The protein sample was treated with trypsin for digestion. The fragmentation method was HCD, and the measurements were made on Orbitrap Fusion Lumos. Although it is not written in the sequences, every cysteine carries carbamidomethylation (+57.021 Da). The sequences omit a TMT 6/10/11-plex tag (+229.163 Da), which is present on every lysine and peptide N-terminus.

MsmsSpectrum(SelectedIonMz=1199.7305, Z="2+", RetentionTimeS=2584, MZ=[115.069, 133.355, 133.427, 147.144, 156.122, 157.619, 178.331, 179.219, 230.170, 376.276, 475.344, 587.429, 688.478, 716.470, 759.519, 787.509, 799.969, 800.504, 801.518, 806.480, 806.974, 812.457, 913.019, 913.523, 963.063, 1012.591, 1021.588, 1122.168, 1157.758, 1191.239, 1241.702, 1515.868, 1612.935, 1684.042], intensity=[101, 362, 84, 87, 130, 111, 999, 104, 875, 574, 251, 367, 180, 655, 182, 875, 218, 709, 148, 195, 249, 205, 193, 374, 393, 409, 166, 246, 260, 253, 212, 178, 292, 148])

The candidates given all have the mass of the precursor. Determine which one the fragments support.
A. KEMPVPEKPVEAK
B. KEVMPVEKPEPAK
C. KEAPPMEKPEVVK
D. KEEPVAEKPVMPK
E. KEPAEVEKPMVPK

C = KEAPPMEKPEVVK.

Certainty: very high
Peaks accounted for:
376.276 y(1)
475.344 y(2)
800.504 y(5)
1157.758 y(6)
806.480 y(10)^2+
587.429 b(1)
716.470 b(2)
787.509 b(3)
1241.702 b(7)
799.969 b(8)^2+
913.019 b(10)^2+
688.478 a(2)
759.519 a(3)
1191.239 p-NH3^2+
812.457 int. PPMEK
230.170 whole tag
913.523 b(10)^2+ isotope